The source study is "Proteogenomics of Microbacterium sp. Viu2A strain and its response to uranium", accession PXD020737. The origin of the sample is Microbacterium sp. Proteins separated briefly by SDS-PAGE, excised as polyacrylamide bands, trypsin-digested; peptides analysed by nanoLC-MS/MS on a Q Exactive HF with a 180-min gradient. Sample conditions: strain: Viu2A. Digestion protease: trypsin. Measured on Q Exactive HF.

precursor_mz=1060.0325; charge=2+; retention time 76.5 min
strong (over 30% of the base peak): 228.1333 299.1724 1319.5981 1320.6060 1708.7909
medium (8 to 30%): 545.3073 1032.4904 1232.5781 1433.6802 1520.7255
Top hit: LNALTSSLSEATEQEAQQAK
Estimated probability: 90%
Modified residues: none | Formula: C87H147N25O36 | Monoisotopic mass: 2118.0441 Da | Share of listed intensity explained: 80% | Bonds covered: 6 of 19 | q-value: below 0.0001 | Residues the ladder does not order: L1-N2, L4-L8, E10-A11, T12-E15, A16-K20
Explained peaks: 545.3073 = y5, 1032.4904 = y9, 1232.5781 = y11, 1319.5981 = y12, 228.1333 = b2, 299.1724 = b3, 1320.6060 = y12 13C